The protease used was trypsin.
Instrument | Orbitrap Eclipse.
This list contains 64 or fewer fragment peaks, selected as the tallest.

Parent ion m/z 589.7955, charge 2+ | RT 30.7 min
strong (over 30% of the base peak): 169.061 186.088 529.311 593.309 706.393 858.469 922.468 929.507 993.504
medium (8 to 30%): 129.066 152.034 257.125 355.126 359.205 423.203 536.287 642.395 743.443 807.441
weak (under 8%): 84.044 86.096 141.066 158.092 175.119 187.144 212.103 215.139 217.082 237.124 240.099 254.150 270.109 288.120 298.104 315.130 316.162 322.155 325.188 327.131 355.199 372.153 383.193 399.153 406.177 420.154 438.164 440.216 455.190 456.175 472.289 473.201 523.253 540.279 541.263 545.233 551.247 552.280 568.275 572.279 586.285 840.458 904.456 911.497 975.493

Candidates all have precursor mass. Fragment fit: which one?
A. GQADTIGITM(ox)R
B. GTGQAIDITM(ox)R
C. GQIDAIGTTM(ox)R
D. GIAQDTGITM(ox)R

Answer: A

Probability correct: 0.99
Fragment assignments:
* 84.04 = Imm-Q-NH3
* 86.10 = Imm-L/I
* 158.09 = a2+
* 169.06 = b2-NH3+
* 175.12 = y1+
* 186.09 = b2+
* 187.14 = int(TI-CO)
* 215.14 = int(TI)
* 217.08 = int(DT)
* 240.10 = b3-NH3+
* 257.13 = b3+
* 270.11 = int(ADT-H2O)
* 288.12 = int(ADT)
* 315.13 = int(QAD)
* 322.16 = y2+
* 355.13 = b4-NH3+
* 359.21 = y3-CH4SO+
* 372.15 = b4+
* 406.18 = y3-NH3+
* 423.20 = y3+
* 455.19 = b5-H2O+
* 456.18 = b5-NH3+
* 472.29 = y4-CH4SO+
* 473.20 = b5+
* 529.31 = y5-CH4SO+
* 536.29 = y4+
* 552.28 = y10-H2O++
* 568.28 = b6-H2O+
* 586.29 = b6+
* 593.31 = y5+
* 642.40 = y6-CH4SO+
* 706.39 = y6+
* 743.44 = y7-CH4SO+
* 807.44 = y7+
* 858.47 = y8-CH4SO+
* 904.46 = y8-H2O+
* 922.47 = y8+
* 929.51 = y9-CH4SO+
* 975.49 = y9-H2O+
* 993.50 = y9+